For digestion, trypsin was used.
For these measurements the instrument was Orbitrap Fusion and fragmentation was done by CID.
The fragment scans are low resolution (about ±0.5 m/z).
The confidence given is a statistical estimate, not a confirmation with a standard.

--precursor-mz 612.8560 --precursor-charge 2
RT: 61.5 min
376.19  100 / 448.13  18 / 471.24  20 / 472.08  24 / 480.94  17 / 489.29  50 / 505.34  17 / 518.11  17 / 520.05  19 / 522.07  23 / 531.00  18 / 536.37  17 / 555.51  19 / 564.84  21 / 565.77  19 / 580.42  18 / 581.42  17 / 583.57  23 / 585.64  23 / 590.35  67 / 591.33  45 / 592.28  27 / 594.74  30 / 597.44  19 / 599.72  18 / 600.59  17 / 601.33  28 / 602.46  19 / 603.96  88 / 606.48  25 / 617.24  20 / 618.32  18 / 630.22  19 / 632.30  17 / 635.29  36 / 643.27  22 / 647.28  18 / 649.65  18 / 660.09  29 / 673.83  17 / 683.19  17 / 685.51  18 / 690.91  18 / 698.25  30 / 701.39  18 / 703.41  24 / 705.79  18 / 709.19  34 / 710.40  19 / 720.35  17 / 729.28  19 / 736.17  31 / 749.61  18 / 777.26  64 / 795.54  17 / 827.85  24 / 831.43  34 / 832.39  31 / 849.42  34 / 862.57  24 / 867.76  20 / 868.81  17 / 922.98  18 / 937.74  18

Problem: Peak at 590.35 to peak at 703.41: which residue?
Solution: The residue matching the gap of 113.06 is leucine or isoleucine (L/I), residue mass 113.08.

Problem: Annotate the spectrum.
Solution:
- 376.19: y_1 +K(tmt)
- 489.29: y_2 +L
- 590.35: y_3 +T
- 703.41: y_4 +L
- 522.07: b_4
- 635.29: b_5 +L
- 736.17: b_6 +T
- 849.42: b_7 +L
- 471.24: y_2-H2O
- 617.24: b_5-H2O
- 831.43: b_7-H2O
- 603.96: precursor-H2O(2+)

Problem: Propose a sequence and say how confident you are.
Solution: YTQELTLK(tmt) (confidence 0.99)

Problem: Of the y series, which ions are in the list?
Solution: y1, y2, y3 and y4.